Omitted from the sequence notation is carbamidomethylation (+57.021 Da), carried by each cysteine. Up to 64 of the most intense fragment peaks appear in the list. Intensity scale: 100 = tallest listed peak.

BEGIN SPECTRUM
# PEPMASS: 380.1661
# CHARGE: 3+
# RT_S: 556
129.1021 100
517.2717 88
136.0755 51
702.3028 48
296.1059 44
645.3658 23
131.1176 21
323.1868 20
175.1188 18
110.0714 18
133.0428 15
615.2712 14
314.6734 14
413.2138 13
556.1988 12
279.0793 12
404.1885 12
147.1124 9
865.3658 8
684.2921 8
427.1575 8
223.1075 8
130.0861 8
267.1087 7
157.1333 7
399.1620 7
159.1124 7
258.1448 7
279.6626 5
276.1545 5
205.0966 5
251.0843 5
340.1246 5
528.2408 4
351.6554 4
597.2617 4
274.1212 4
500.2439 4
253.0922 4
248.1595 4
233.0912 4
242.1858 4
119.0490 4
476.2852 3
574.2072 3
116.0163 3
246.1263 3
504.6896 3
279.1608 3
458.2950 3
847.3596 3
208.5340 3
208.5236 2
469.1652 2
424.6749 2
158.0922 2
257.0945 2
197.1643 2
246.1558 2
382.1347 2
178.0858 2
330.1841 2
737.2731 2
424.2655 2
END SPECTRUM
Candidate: LCYSSDHEK
Confidence: very strong
Lower-ranked matches: none
Modifications: only the fixed ones; Molecular formula: C47H71N13O18S; Calculated monoisotopic mass: 1137.4761 Da; Bonds covered: 7 of 8; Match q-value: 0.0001; Measured neutral mass: 1137.476 Da
Fragment matches:
110.0714  imm. H
129.1021  y1-H2O+
130.0861  y1-NH3+
133.0428  imm. C(cam)
136.0755  imm. Y
147.1124  y1+
246.1263  a2+
258.1448  y2-H2O+
274.1212  b2+
276.1545  y2+
340.1246  internal-SDH
351.6554  y6++
382.1347  internal-DHE
413.2138  y3+
424.6749  y7-NH3++
427.1575  internal-SSDH
469.1652  internal-SDHE
504.6896  y8-NH3++
528.2408  y4+
597.2617  y5-H2O+
615.2712  y5+
684.2921  y6-H2O+
702.3028  y6+
847.3596  y7-H2O+
865.3658  y7+

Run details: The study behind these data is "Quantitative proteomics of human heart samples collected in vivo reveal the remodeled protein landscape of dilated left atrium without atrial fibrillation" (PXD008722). Sample organism: Homo sapiens. Conditions of this sample: material: right atrium biopsy; clinical group: mitral valve regurgitation; fraction: 12. Digestion enzyme: trypsin. Which instrument and fragmentation? Q Exactive and HCD.